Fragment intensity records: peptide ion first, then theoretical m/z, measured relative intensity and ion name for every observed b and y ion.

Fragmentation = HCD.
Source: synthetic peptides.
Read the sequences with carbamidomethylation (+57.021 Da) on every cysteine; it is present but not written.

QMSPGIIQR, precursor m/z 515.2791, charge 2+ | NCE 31
175.1190=140 "y_1"
260.1064=150 "b_2"
303.1775=140 "y_2"
342.2136=620 "y_6^2+"
347.1384=130 "b_3"
385.7296=90 "y_7^2+"
416.2616=400 "y_3"
529.3456=110 "y_4"
586.3671=350 "y_5"
683.4199=1000 "y_6"
770.4519=890 "y_7"
901.4924=90 "y_8"

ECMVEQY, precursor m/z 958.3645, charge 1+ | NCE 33
182.0812=130 "y_1"
290.0805=1000 "b_2"
310.1397=110 "y_2"
421.1210=700 "b_3"
439.1823=30 "y_3"
520.1894=160 "b_4"
649.2320=50 "b_5"

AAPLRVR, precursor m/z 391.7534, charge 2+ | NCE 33
143.0815=170 "b_2"
175.1190=380 "y_1"
240.1343=20 "b_3"
274.1874=60 "y_2"
320.7163=1000 "y_5^2+"
356.2348=300 "y_6^2+"
430.2885=30 "y_3"
509.3195=130 "b_5"
543.3726=60 "y_4"
608.3879=40 "b_6"
640.4253=280 "y_5"
711.4624=30 "y_6"

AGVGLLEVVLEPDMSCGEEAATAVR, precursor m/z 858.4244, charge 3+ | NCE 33
129.0659=23 "b_2"
175.1190=351 "y_1"
228.1343=97 "b_3"
274.1874=124 "y_2"
285.1557=107 "b_4"
345.2245=210 "y_3"
398.2398=122 "b_5"
446.2722=350 "y_4"
511.3239=134 "b_6"
517.3093=332 "y_5"
588.3464=569 "y_6"
640.3665=221 "b_7"
717.3890=689 "y_7"
739.4349=384 "b_8"
747.3216=274 "y_14^2+"
838.5033=270 "b_9"
846.4316=247 "y_8"
903.4531=1000 "y_9"
951.5873=104 "b_10"
1063.4836=505 "y_10"
1080.6299=189 "b_11"
1150.5157=580 "y_11"
1281.5562=95 "y_12"
1292.7096=51 "b_13"
1396.5831=110 "y_13"
1493.6359=168 "y_14"

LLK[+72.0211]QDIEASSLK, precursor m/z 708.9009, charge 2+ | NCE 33
147.1128=628 "y_1"
227.1754=314 "b_2"
260.1969=115 "y_2"
347.2289=377 "y_3"
434.2609=622 "y_4"
505.2980=385 "y_5"
634.3406=449 "y_6"
862.4517=1000 "y_8"
1190.6263=93 "y_10"

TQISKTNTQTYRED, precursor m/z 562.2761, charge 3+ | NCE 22
230.1135=410 "b_2"
342.1534=10 "y_5^2+"
343.1976=70 "b_3"
419.1885=10 "y_3"
437.7351=20 "b_8^2+"
501.7644=20 "b_9^2+"
582.2518=40 "y_4"
628.2993=40 "y_10^2+"
671.8153=330 "y_11^2+"
683.2995=90 "y_5"
728.3574=1000 "y_12^2+"
773.4152=10 "b_7"
792.3867=20 "y_13^2+"
811.3581=20 "y_6"
874.4629=20 "b_8"

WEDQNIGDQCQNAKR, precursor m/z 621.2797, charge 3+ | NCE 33
175.1190=385 "y_1"
303.2139=108 "y_2"
316.1292=169 "b_2"
374.2510=145 "y_3"
388.6952=24 "y_6^2+"
431.1561=72 "b_3"
452.7245=133 "y_7^2+"
488.2939=229 "y_4"
510.2380=157 "y_8^2+"
538.7487=494 "y_9^2+"
559.2147=36 "b_4"
595.2908=289 "y_10^2+"
616.3525=193 "y_5"
652.3122=229 "y_11^2+"
673.2576=36 "b_5"
716.3415=84 "y_12^2+"
773.8550=241 "y_13^2+"
776.3832=349 "y_6"
786.3417=36 "b_6"
838.3763=205 "y_14^2+"
904.4418=337 "y_7"
1019.4687=181 "y_8"
1076.4901=1000 "y_9"
1086.4487=72 "b_9"
1189.5742=145 "y_10"
1303.6172=36 "y_11"

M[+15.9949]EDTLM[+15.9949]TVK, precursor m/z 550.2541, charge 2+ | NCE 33
147.1128=948 "y_1"
246.1812=351 "y_2"
277.0853=392 "b_2"
347.2289=670 "y_3"
392.1122=268 "b_3"
476.7364=31 "y_8^2+"
493.1599=134 "b_4"
494.2643=814 "y_4"
606.2440=72 "b_5"
607.3484=495 "y_5"
708.3961=577 "y_6"
753.2794=31 "b_6"
823.4230=1000 "y_7"
952.4656=351 "y_8"

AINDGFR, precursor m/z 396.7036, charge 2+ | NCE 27
175.1190=50 "y_1"
185.1284=140 "b_2"
299.1714=10 "b_3"
322.1874=20 "y_2"
361.1850=10 "y_6^2+"
379.2088=300 "y_3"
494.2358=120 "y_4"
608.2787=1000 "y_5"
721.3628=30 "y_6"

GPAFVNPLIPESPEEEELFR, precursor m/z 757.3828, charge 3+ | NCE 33
155.0815=60 "b_2"
175.1190=123 "y_1"
226.1186=85 "b_3"
322.1874=96 "y_2"
373.1870=70 "b_4"
435.2714=108 "y_3"
472.2554=97 "b_5"
524.7509=480 "y_8^2+"
564.3140=178 "y_4"
568.2669=133 "y_9^2+"
586.2984=408 "b_6"
681.3146=248 "y_11^2+"
683.3511=91 "b_7"
693.3566=223 "y_5"
737.8566=13 "y_12^2+"
796.4352=249 "b_8"
822.3992=379 "y_6"
909.5193=288 "b_9"
951.4418=333 "y_7"
1048.4945=1000 "y_8"
1135.5266=642 "y_9"
1264.5692=216 "y_10"
1361.6219=921 "y_11"
1474.7061=58 "y_12"

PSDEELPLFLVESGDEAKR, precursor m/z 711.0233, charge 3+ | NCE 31
175.1190=220 "y_1"
185.0921=140 "b_2"
300.1190=130 "b_3"
303.2139=30 "y_2"
309.6639=20 "y_5^2+"
338.1747=20 "y_6^2+"
374.2510=60 "y_3"
381.6907=130 "y_7^2+"
429.1616=110 "b_4"
446.2120=90 "y_8^2+"
495.7462=150 "y_9^2+"
503.2936=170 "y_4"
552.2882=80 "y_10^2+"
558.2042=200 "b_5"
618.3206=70 "y_5"
625.8224=80 "y_11^2+"
671.2883=520 "b_6"
675.3420=370 "y_6"
682.3644=20 "y_12^2+"
730.8908=420 "y_13^2+"
762.3741=750 "y_7"
768.3410=90 "b_7"
787.4329=130 "y_14^2+"
851.9542=40 "y_15^2+"
881.4251=570 "b_8"
891.4166=1000 "y_8"
916.4755=60 "y_16^2+"
973.9889=90 "y_17^2+"
990.4850=610 "y_9"
1017.5049=150 "y_18^2+"
1028.4935=540 "b_9"
1103.5691=290 "y_10"
1141.5775=210 "b_10"
1240.6460=20 "b_11"
1250.6376=100 "y_11"
1363.7216=30 "y_12"
1460.7744=180 "y_13"

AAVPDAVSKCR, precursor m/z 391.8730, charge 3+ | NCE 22
143.0815=70 "b_2"
242.1499=30 "b_3"
360.6947=40 "y_6^2+"
418.2082=30 "y_7^2+"
466.7346=1000 "y_8^2+"
516.2687=270 "y_9^2+"
550.2766=50 "y_4"
551.7873=50 "y_10^2+"
649.3450=20 "y_5"
720.3821=30 "y_6"
835.4091=20 "y_7"